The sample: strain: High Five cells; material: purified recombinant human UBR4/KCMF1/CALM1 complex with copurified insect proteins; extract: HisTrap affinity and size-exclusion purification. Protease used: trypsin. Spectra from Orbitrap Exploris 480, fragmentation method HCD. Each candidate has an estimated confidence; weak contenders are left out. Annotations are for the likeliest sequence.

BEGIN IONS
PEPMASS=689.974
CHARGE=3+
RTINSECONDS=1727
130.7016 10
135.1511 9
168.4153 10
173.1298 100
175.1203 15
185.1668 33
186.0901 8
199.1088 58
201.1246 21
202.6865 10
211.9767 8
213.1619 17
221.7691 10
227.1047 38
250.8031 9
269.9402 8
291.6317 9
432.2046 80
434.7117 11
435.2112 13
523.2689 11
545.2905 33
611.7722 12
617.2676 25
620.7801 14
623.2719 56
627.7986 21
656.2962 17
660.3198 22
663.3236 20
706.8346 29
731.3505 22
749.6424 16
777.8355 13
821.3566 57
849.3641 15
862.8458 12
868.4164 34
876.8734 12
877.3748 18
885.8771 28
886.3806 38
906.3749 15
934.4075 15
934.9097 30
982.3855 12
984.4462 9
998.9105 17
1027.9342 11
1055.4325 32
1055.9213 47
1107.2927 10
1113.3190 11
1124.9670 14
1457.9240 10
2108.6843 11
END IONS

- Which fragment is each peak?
  175.12 y_1 +R | 432.20 y_3 +PC[+57.0215] | 545.29 y_4 +I | 660.32 y_5 +D | 731.35 y_6 +A | 868.42 y_7 +H | 434.71 y_7^2 | 620.78 y_10^2 +EQD | 656.30 y_11^2 +A | 777.84 y_13^2 +NE | 821.36 y_14^2 +S | 885.88 y_15^2 +E | 934.41 y_16^2 +P | 623.27 y_16^3 | 201.12 b_2 +SL | 611.77 y_10-18^2 | 876.87 y_15-18^2 | 173.13 a_2 | 199.11 int. PE-28 | 227.10 int. PE | 877.37 y_15-18^2 iso1 | 886.38 y_15^2 iso1 | 934.91 y_16^2 iso1

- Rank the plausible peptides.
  {"SLPESNEAEQDHADIPC[+57.0215]R": 0.99}